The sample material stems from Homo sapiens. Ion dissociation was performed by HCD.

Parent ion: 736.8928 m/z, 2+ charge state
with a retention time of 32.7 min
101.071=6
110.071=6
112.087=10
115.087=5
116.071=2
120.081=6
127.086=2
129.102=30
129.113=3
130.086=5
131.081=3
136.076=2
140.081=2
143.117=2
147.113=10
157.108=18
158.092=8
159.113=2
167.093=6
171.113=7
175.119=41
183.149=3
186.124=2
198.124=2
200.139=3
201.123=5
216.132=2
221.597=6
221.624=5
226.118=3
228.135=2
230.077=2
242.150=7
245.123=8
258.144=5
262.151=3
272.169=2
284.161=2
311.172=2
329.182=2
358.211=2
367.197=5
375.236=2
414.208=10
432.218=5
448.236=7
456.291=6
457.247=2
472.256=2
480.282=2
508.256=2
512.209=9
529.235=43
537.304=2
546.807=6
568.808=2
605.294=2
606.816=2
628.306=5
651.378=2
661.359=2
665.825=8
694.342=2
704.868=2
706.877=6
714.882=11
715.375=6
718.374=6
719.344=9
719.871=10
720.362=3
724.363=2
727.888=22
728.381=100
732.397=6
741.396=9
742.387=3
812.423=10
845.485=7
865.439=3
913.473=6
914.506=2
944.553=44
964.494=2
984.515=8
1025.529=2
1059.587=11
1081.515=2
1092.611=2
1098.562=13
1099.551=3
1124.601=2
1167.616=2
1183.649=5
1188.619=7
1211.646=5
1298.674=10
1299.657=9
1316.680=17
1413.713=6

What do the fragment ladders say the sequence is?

The neutral mass of the precursor (m/z 736.8928, 2+) is 1471.771 Da.

With water plus a proton (19.018) as the starting point, the y ladder from the C-terminus reads:
y1 175.119: +156.101 = R
y2 262.151: +87.032 = S
y3 375.236: +113.085 = L/I
y(n) 661.359: +286.123 = an unresolved gap
y(n) 732.397: +71.038 = A
y(n) 845.485: +113.088 = L/I
y(n) 944.553: +99.068 = V
y(n) 1059.587: +115.034 = D
y(n) 1188.619: +129.032 = E
y(n) 1316.680: +128.061 = Q
Between the last y ion and the whole peptide (MH+): 156.10 = R

In the b series, reading runs from the N-terminus and begins at a proton (1.007):
b(n) 414.208: +413.201 = an unresolved gap
b(n) 529.235: +115.027 = D
b(n) 628.306: +99.071 = V
b(n) 741.396: +113.090 = L/I
b(n) 812.423: +71.027 = A
b(n) 913.473: +101.050 = T
b(n) 984.515: +71.042 = A
b(n) 1098.562: +114.047 = N
b(n) 1211.646: +113.084 = L/I
b(n) 1298.674: +87.028 = S
Mass difference, last b ion to MH+ minus H2O: 156.09 = R

The assignment is RQEDVIATANLSR, and calculation gives its mass as 1471.774 Da. Caveat: nothing in these steps tells L from I.

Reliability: 99%
Interpreted peaks: Q immonium (101.071) | R-NH3 immonium (112.087) | a1 (129.113) | y1-H2O (157.108) | y1-NH3 (158.092) | y1 (175.119) | internal NL-CO (200.139) | internal LS (201.123) | internal NL (228.135) | y2-NH3 (245.123) | y2 (262.151) | y3-NH3 (358.211) | y3 (375.236) | b3 (414.208) | b8-H2O++ (448.236) | b8++ (457.247) | y4-NH3 (472.256) | b4-NH3 (512.209) | b4 (529.235) | b5 (628.306) | y6 (661.359) | y7-NH3 (715.375) | b6-NH3 (724.363) | precursor-H2O++ (727.888) | precursor-NH3++ (728.381) | y7 (732.397) | b6 (741.396) | b7 (812.423) | y8 (845.485) | b8 (913.473) | y9 (944.553) | b9 (984.515) | y10 (1059.587) | b10-NH3 (1081.515) | b10 (1098.562) | a11 (1183.649) | y11 (1188.619) | b11 (1211.646) | b12 (1298.674) | y12-NH3 (1299.657) | y12 (1316.680)